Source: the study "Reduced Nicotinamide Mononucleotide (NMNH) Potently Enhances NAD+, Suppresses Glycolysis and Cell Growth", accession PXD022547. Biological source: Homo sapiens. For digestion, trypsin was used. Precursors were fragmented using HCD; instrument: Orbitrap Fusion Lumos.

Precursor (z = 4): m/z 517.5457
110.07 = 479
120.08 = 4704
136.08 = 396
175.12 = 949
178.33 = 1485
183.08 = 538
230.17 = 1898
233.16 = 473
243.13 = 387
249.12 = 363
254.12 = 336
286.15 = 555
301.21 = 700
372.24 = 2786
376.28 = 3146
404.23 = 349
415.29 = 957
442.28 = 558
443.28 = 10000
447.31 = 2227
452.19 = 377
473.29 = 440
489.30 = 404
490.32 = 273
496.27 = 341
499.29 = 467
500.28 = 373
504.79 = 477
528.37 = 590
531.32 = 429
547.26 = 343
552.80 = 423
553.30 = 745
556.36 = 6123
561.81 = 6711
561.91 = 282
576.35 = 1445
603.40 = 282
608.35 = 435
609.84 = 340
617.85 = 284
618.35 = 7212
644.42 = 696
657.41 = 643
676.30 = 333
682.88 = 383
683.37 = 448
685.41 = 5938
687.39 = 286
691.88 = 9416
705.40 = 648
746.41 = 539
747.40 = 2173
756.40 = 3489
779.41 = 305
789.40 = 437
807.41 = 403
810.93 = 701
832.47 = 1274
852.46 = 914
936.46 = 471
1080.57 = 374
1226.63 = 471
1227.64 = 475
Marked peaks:
- b3+, 443.28
- y9++, 691.88
- y8++, 618.35
- y7++, 561.81
- b4+, 556.36
- b5+, 685.41
- Imm-F, 120.08
- y10++, 756.40
- y1+, 376.28
- b2+, 372.24
- y2+, 447.31
- y10-H2O++, 747.40
- intact tag, 230.17
- y3+, 576.35
- b6+, 832.47
- a3+, 415.29
- y5+, 852.46
- y7-NH3++, 553.30
- b12++, 810.93
- b1+, 301.21
- y4+, 705.40
- a5+, 657.41
- a4+, 528.37
- b11++, 746.41
- y6++, 504.79
- y9-NH3++, 683.37
- b9++, 608.35
- y7-H2O++, 552.80
- internal LE, 243.13
- y9-H2O++, 682.88
- internal NRFE, 547.26
- y6-NH3++, 496.27
- y4-H2O+, 687.39
Putative peptide: [+229.1629]-AAALEFLNRFEEAK[+229.1629] (confidence 99%)
Mods: a TMT 6/10/11-plex tag on the N-terminus and a TMT 6/10/11-plex tag on K14
Formula: C89[13C]8H153N21[15N]2O26
Precursor mass error: -1.4 ppm
Explained intensity: 85%
Cleavages seen: 13 of 13
Source protein: Stress-induced-phosphoprotein 1 (STIP1, P31948)
Location: 79-92
Species: Homo sapiens
Precursor neutral mass: 2066.154 Da